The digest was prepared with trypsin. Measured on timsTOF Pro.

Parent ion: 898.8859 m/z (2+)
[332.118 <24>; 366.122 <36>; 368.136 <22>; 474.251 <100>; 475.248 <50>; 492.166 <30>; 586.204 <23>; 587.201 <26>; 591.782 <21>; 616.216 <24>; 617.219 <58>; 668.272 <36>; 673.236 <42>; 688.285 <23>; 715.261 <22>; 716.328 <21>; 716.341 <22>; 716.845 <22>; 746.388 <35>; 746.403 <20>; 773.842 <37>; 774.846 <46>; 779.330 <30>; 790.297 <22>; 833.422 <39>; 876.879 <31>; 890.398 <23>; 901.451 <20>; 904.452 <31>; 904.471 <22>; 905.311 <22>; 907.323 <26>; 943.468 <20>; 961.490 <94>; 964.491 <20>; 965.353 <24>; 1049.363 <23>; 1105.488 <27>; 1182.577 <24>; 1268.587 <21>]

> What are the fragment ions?
y4 at 474.25 | y7 +SGK at 746.40 | y8 +S at 833.42 | y9 +A at 904.47 | y10 +G at 961.49 | y13 +SGY at 1268.59 | y14 2+ +Y at 716.34 | y15 2+ +D at 773.84 | b3 +SYD at 366.12 | b5 +YS at 616.22 | b6 +G at 673.24 | y10-H2O at 943.47 | parent-NH3 2+ at 890.40 | y14 2+ isotope at 716.85

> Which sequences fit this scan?
SYDYSGYGASSGKPTEK
Confidence: 0.90

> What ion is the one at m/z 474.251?
For m/z 474.251, the assignment is y4: the last 4 residues (PTEK), charge 1+.